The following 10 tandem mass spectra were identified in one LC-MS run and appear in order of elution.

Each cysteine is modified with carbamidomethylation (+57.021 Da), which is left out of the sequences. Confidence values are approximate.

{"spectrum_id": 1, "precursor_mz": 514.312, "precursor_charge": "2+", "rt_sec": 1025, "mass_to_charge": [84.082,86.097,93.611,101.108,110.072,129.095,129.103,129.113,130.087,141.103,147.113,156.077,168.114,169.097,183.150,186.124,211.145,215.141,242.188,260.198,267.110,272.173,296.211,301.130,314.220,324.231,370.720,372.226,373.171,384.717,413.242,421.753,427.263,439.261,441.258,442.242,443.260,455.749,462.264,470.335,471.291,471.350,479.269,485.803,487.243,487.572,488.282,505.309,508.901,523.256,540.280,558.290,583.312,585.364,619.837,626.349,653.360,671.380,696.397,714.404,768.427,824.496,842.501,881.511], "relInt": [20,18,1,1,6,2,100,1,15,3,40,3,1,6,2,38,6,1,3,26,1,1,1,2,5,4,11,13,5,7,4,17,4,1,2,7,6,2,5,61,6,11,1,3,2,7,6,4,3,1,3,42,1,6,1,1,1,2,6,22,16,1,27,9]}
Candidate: GKKEDPIIK
ID confidence: high
Lower-ranked matches: -
Formula: C46H82N12O14; Cleavages seen: 7 of 8
Fragment annotation: [(129.10, "y1-H2O"), (470.34, "y4"), (558.29, "b5"), (147.11, "y1"), (186.12, "b2"), (842.50, "y7"), (260.20, "y2"), (714.40, "y6"), (84.08, "immonium K-NH3"), (86.10, "immonium L/I"), (421.75, "y7^2+"), (768.43, "b7"), (130.09, "y1-NH3"), (881.51, "b8"), (384.72, "b7^2+"), (169.10, "b2-NH3"), (211.15, "internal-PI"), (696.40, "y6-H2O"), (585.36, "y5"), (443.26, "b4"), (314.22, "b3"), (373.17, "internal-KED"), (324.23, "internal-PII"), (505.31, "precursor-H2O^2+"), (413.24, "y7-NH3^2+"), (242.19, "y2-H2O"), (485.80, "y8^2+"), (540.28, "b5-H2O"), (183.15, "internal-PI-CO"), (441.26, "b8^2+"), (296.21, "b3-H2O"), (168.11, "b2-H2O"), (101.11, "immonium K"), (824.50, "y7-H2O")]

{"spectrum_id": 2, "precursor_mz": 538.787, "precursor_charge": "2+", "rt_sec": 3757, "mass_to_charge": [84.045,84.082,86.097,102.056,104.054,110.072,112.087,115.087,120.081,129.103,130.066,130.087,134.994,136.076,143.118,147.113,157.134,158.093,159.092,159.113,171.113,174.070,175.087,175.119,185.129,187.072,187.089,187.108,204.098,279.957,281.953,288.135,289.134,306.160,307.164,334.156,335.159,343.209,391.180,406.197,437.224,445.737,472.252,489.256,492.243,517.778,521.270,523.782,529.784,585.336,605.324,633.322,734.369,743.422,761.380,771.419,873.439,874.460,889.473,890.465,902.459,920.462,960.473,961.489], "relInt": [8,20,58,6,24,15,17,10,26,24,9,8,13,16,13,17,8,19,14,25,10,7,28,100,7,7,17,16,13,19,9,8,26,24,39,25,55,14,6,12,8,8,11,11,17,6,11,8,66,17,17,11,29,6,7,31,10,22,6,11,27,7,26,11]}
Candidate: VSREIWMR
ID confidence: high
Lower-ranked matches: -
Formula: C47H77N15O12S; Cleavages seen: 7 of 7
Fragment annotation: [(175.12, "y1"), (529.78, "precursor-H2O^2+"), (86.10, "immonium L/I"), (771.42, "b6"), (734.37, "y5"), (902.46, "b7"), (960.47, "y7-NH3"), (289.13, "y2-NH3"), (159.11, "a2"), (104.05, "immonium M"), (306.16, "y2"), (874.46, "a7"), (158.09, "y1-NH3"), (585.34, "b5"), (492.24, "y3"), (605.32, "y4"), (112.09, "immonium R-NH3"), (187.11, "b2"), (159.09, "immonium W"), (343.21, "b3"), (890.47, "y6"), (472.25, "b4"), (489.26, "y7^2+"), (873.44, "y6-NH3"), (445.74, "y6^2+"), (437.22, "y6-NH3^2+"), (84.05, "immonium E-H2O"), (102.06, "immonium E"), (743.42, "a6")]

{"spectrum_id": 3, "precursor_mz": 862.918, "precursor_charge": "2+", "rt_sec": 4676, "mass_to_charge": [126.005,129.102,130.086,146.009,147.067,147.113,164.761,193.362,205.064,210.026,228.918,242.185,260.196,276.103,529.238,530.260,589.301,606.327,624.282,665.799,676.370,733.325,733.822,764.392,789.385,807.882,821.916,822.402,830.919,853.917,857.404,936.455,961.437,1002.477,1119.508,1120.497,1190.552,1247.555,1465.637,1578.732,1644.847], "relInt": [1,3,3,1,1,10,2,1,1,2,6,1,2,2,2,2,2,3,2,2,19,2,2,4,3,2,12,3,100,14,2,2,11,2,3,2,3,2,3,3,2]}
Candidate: ENERFLGDSAAGM(ox)AIK
ID confidence: high
Lower-ranked matches: -
Formula: C72H117N21O26S; Cleavages seen: 8 of 15
Fragment annotation: [(830.92, "precursor-CH4SO^2+"), (853.92, "precursor-H2O^2+"), (961.44, "b8"), (147.11, "y1"), (764.39, "y8"), (130.09, "y1-NH3"), (1465.64, "b14"), (129.10, "y1-H2O"), (1578.73, "b15"), (1119.51, "b10"), (1190.55, "b11"), (606.33, "y6"), (789.39, "b6"), (624.28, "b12^2+"), (733.82, "b14^2+ isotope"), (529.24, "b4"), (260.20, "y2"), (1247.56, "b12"), (733.33, "b14^2+"), (276.10, "internal-AGM(ox)"), (936.46, "y10"), (589.30, "y6-NH3"), (242.19, "y2-H2O")]

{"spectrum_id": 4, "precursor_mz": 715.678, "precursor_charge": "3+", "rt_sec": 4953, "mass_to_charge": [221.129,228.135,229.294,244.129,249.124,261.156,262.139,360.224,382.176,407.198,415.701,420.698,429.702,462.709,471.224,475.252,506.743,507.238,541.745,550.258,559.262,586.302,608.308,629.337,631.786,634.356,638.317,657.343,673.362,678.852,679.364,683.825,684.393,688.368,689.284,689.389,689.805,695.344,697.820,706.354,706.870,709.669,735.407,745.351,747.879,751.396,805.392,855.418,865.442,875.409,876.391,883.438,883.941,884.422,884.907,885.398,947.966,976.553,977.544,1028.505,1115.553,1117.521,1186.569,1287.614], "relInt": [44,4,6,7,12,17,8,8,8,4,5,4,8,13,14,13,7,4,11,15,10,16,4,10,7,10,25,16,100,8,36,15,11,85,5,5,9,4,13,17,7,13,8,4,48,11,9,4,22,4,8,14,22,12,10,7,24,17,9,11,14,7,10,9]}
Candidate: QWRHSYTASYNIYDVNK
ID confidence: high
Lower-ranked matches: -
Formula: C97H137N27O29; Cleavages seen: 12 of 16
Fragment annotation: [(638.32, "y5"), (865.44, "y7"), (261.16, "y2"), (550.26, "b9-H2O^2+"), (471.22, "b7-H2O^2+"), (1115.55, "y9"), (709.67, "precursor-H2O^3+"), (475.25, "y4"), (697.82, "b11^2+"), (1028.51, "y8"), (751.40, "y6"), (559.26, "b9^2+"), (884.91, "b14-NH3^2+"), (1186.57, "y10"), (1287.61, "y11"), (429.70, "b6^2+"), (360.22, "y3"), (631.79, "b10-H2O^2+"), (506.74, "b8-H2O^2+"), (1117.52, "b9"), (244.13, "y2-NH3"), (745.35, "b12-H2O^2+"), (507.24, "b8-NH3^2+"), (608.31, "b4"), (420.70, "b6-H2O^2+"), (695.34, "b5")]

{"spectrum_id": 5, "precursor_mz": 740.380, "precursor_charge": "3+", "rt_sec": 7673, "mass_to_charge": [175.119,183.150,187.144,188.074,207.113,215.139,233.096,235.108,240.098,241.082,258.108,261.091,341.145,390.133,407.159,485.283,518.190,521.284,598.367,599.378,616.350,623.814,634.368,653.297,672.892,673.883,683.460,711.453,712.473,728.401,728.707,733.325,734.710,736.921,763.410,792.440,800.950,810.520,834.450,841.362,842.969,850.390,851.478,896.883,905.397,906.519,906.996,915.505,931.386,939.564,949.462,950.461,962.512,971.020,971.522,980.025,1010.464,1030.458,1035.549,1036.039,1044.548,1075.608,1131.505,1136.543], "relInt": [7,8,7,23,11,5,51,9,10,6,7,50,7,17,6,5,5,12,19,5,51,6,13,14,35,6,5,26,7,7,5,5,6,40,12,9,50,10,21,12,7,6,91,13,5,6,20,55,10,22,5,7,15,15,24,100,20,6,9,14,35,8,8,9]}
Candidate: MEEQTQQIRLQAEIFQAR
ID confidence: high
Lower-ranked matches: -
Formula: C94H155N29O31S; Cleavages seen: 14 of 17
Fragment annotation: [(980.03, "y16^2+"), (851.48, "y14^2+"), (915.51, "y15^2+"), (233.10, "a2"), (616.35, "y10^2+"), (261.09, "b2"), (800.95, "y13^2+"), (736.92, "y12^2+"), (1044.55, "y17^2+"), (672.89, "y11^2+"), (971.52, "y16-H2O^2+ isotope"), (834.45, "y7"), (907.00, "y15-NH3^2+"), (390.13, "b3"), (971.02, "y16-H2O^2+"), (962.51, "y8"), (1036.04, "y17-NH3^2+"), (634.37, "y5"), (521.28, "y4"), (763.41, "y6"), (240.10, "internal-EQ-H2O"), (792.44, "y13-NH3^2+"), (1035.55, "y17-H2O^2+"), (175.12, "y1"), (258.11, "internal-EQ"), (728.40, "y12-NH3^2+"), (842.97, "y14-NH3^2+"), (734.71, "precursor-NH3^3+"), (518.19, "b4")]

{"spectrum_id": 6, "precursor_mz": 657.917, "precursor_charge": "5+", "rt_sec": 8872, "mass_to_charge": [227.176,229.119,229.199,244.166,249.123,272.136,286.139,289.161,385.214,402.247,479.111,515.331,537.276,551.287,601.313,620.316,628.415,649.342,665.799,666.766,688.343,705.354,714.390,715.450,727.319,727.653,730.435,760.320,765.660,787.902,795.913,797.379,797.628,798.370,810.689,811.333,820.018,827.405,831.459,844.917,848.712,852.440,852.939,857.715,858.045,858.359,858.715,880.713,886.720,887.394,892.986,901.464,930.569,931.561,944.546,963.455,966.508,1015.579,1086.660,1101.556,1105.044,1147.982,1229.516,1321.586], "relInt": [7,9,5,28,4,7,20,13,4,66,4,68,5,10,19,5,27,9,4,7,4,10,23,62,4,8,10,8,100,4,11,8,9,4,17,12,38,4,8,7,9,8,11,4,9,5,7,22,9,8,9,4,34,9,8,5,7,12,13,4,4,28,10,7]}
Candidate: VGTRCCTKPESERMPCTEDYLSLILNR
ID confidence: fairly high
Lower-ranked matches: -
Formula: C135H225N41O46S4; Cleavages seen: 9 of 26
Fragment annotation: [(765.66, "b19^3+"), (515.33, "y4"), (402.25, "y3"), (715.45, "y6"), (820.02, "b20^3+"), (1147.98, "b19^2+"), (628.42, "y5"), (289.16, "y2"), (1229.52, "b20^2+"), (886.72, "b22^3+"), (858.05, "b21^3+ isotope"), (727.65, "b18^3+ isotope"), (272.14, "y2-NH3"), (227.18, "internal-LI"), (963.46, "b8"), (385.21, "y3-NH3"), (727.32, "b18^3+"), (857.72, "b21^3+")]

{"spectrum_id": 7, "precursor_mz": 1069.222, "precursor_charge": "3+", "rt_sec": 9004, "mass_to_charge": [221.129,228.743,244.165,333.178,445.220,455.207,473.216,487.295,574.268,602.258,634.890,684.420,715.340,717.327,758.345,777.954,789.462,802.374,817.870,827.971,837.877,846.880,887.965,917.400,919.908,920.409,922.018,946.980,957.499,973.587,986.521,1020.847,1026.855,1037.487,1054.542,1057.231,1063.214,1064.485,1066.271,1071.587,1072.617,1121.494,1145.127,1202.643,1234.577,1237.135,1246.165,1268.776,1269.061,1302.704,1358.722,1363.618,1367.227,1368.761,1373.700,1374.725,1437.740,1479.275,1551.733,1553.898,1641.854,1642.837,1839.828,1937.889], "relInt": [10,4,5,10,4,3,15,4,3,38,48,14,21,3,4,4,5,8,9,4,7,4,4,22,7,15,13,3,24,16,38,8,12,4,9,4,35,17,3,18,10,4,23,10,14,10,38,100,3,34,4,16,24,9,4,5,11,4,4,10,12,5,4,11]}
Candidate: TFSHELSDFGLESTTGEVPVVAIRTAKGEK
ID confidence: high
Lower-ranked matches: -
Formula: C141H225N37O48; Cleavages seen: 18 of 29
Fragment annotation: [(1268.78, "y12"), (634.89, "y12^2+"), (1246.17, "y24^2+"), (602.26, "b5"), (986.52, "y28^3+"), (1063.21, "precursor-H2O^3+"), (1302.70, "y25^2+"), (1367.23, "y26^2+"), (957.50, "y27^3+"), (1145.13, "y22^2+"), (917.40, "b8"), (715.34, "b6"), (1071.59, "y21^2+"), (1064.49, "b9"), (1363.62, "b12"), (973.59, "y9"), (473.22, "b4"), (920.41, "b17^2+ isotope"), (1234.58, "b11"), (684.42, "y13^2+"), (922.02, "y18^2+"), (1937.89, "b18"), (333.18, "y3"), (1202.64, "y23^2+"), (221.13, "a2"), (1237.14, "y24-H2O^2+"), (1553.90, "y15"), (817.87, "b15-H2O^2+"), (802.37, "b7"), (919.91, "b17^2+"), (789.46, "y7"), (1479.28, "y28^2+"), (1121.49, "b10"), (487.30, "y9^2+"), (445.22, "a4"), (1358.72, "y26-NH3^2+"), (827.97, "y16^2+"), (574.27, "a5"), (455.21, "b4-H2O")]

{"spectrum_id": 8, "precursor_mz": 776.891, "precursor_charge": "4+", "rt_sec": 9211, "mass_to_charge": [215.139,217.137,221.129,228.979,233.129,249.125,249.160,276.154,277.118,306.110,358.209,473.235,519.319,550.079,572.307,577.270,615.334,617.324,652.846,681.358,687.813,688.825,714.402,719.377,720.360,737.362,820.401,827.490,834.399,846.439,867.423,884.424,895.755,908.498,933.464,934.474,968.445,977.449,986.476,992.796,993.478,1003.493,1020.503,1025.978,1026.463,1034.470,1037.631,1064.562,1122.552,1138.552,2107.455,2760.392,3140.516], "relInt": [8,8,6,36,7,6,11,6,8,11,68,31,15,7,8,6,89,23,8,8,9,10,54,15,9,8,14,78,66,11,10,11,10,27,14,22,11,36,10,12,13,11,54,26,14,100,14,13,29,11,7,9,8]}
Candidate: YLRFTQVDDNKEEEGENPLLVPLEEK
ID confidence: fairly high
Lower-ranked matches: -
Formula: C137H214N34O48; Cleavages seen: 9 of 25
Fragment annotation: [(1034.47, "b17^2+"), (615.33, "y5"), (827.49, "y7"), (714.40, "y6"), (977.45, "b16^2+"), (908.50, "b7"), (519.32, "y9^2+"), (1037.63, "y9"), (968.45, "b16-H2O^2+"), (1138.55, "b9"), (884.42, "b14^2+"), (249.16, "a2"), (249.13, "internal-FT"), (276.15, "y2"), (221.13, "internal-FT-CO")]

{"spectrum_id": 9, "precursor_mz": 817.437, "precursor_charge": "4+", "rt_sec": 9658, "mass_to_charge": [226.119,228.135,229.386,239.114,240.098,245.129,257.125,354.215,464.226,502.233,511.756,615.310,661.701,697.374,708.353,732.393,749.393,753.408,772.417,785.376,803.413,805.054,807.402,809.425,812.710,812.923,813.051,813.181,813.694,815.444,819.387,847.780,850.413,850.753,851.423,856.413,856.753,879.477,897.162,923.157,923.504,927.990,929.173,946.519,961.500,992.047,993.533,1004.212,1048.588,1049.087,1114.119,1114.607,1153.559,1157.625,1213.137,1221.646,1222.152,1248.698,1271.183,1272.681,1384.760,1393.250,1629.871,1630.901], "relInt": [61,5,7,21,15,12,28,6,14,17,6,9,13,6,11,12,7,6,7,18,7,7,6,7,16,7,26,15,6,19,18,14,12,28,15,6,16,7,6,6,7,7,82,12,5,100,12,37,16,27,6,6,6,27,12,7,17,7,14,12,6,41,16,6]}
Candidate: QQPQPFVQSMLPQKPHFGAVEETFRIVK
ID confidence: fairly high
Lower-ranked matches: -
Formula: C150H232N40O40S; Cleavages seen: 11 of 27
Fragment annotation: [(992.05, "y17^2+"), (929.17, "y24^3+"), (226.12, "internal-QP"), (1393.25, "y24^2+"), (1004.21, "y26^3+"), (257.13, "b2"), (1157.63, "y20^2+"), (1049.09, "y18^2+ isotope"), (239.11, "b2-H2O"), (815.44, "y14^2+"), (1222.15, "y21^2+ isotope"), (1629.87, "y14"), (1048.59, "y18^2+"), (240.10, "b2-NH3"), (813.18, "precursor-NH3^4+"), (1271.18, "y22^2+"), (464.23, "b4-H2O"), (661.70, "y17^3+"), (1213.14, "y21-NH3^2+"), (245.13, "internal-PF"), (708.35, "b6-H2O"), (1248.70, "y11"), (749.39, "b20^3+"), (1221.65, "y21^2+"), (812.92, "precursor-H2O^4+"), (354.22, "internal-PQK"), (753.41, "y26^4+"), (1153.56, "b10-H2O"), (1114.12, "y19^2+"), (228.14, "internal-VQ")]

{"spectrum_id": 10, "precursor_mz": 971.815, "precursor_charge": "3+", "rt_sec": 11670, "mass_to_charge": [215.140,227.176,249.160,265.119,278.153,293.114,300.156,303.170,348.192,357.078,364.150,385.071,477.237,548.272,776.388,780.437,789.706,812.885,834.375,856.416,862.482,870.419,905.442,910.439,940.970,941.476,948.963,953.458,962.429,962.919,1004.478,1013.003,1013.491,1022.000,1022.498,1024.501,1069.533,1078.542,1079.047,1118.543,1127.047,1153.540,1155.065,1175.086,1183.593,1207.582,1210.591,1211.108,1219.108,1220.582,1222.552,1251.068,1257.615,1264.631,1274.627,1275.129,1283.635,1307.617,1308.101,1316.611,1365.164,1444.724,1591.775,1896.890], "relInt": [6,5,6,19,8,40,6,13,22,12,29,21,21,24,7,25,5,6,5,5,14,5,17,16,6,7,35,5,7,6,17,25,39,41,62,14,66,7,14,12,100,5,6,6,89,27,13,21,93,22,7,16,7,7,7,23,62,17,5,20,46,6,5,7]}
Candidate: ALYEALDLQSAFFKYEEDSYNRLK
ID confidence: high
Lower-ranked matches: -
Formula: C134H197N31O42; Cleavages seen: 15 of 23
Fragment annotation: [(1127.05, "y18^2+"), (1219.11, "y20^2+"), (1183.59, "y19^2+"), (1069.53, "y17^2+"), (1283.64, "y21^2+"), (1365.16, "y22^2+"), (293.11, "internal-YE"), (948.96, "y15^2+"), (364.15, "internal-YEA"), (1013.00, "y16^2+"), (780.44, "y6"), (548.27, "b5"), (1275.13, "y21-NH3^2+"), (348.19, "b3"), (477.24, "b4"), (1316.61, "y10"), (265.12, "internal-YE-CO"), (905.44, "y14^2+"), (1004.48, "y16-NH3^2+"), (910.44, "y22^3+"), (1024.50, "y8"), (1210.59, "y20-NH3^2+"), (1118.54, "y18-NH3^2+"), (1896.89, "y15"), (1274.63, "y21-H2O^2+"), (776.39, "b7"), (1444.72, "y11"), (300.16, "internal-ALD"), (1175.09, "y19-NH3^2+"), (1591.78, "y12"), (1153.54, "y9")]

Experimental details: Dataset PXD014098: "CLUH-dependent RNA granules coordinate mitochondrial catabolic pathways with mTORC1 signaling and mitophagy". Sample from Mus musculus. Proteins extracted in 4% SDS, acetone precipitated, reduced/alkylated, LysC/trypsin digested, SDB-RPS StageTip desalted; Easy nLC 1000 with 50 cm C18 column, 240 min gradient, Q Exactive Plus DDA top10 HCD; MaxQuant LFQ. Conditions of this sample: material: primary hepatocytes; genotype: liver-specific Cluh knockout. The enzyme used for digestion was trypsin. How were the ions fragmented? By HCD.